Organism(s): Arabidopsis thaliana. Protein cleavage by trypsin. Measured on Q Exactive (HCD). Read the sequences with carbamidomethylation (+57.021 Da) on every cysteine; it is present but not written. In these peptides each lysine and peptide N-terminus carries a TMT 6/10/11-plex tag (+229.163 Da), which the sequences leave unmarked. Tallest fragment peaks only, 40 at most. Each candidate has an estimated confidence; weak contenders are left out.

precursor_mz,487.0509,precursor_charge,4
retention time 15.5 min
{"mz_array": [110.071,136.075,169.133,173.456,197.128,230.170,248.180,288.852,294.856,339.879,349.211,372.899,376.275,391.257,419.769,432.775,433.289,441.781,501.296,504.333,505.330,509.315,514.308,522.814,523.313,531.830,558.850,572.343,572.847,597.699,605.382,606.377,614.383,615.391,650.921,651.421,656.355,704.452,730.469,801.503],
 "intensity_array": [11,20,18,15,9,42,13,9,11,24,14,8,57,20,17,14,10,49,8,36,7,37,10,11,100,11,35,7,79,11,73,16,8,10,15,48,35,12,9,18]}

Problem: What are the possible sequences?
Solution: {"GKHTYVPVTQK": "firm"}

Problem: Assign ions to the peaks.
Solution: immonium H = 110.07; immonium Y = 136.08; int VP-CO = 169.13; int VP = 197.13; whole tag = 230.17; b4 3+ = 294.86; b5 3+ = 349.21; y1 = 376.28; b3 2+ = 391.26; b4-H2O 2+ = 432.78; b4 2+ = 441.78; y2 = 504.33; b5-H2O 2+ = 514.31; b5 2+ = 523.31; b6 2+ = 572.85; y3 = 605.38; y4 = 704.45; y5 = 801.50